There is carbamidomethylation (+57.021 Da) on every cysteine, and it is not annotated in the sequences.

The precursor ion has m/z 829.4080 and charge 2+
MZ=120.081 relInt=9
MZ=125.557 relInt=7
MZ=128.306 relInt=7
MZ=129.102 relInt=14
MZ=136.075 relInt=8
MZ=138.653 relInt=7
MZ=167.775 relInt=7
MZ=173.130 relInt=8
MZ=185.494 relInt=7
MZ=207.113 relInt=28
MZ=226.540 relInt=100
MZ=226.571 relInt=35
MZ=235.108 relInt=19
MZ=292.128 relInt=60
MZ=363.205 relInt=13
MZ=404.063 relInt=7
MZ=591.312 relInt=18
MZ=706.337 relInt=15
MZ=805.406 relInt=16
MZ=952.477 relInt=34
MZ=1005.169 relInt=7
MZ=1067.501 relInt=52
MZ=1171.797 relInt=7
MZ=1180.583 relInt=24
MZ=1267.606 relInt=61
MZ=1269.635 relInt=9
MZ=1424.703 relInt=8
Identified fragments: 805.406 [y7] | 1180.583 [y10] | 1267.606 [y11] | 235.108 [b2] | 292.128 [b3] | 591.312 [b6] | 706.337 [b7] | 952.477 [b9] | 1067.501 [b10] | 207.113 [a2] | 120.081 [F immonium]
Candidates, best first: {"SFGVSIDFVDSELSR": "99%"}
Modified residues: none | Formula: C73H112N18O26 | Theoretical neutral mass: 1656.7995 Da | Mass error: +1.2 ppm | Bonds covered: 9 of 14 | From protein: PCI domain-containing protein (FOMPIDRAFT_1125247, S8E6C6) | Observed mass: 1656.801 Da | Order taken from the database: S1-F2, S11-R15

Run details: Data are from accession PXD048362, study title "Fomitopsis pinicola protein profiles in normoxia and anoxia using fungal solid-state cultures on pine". The sample was sourced from Fomitopsis pinicola. The protease here was trypsin. These spectra were measured on Orbitrap Exploris 480.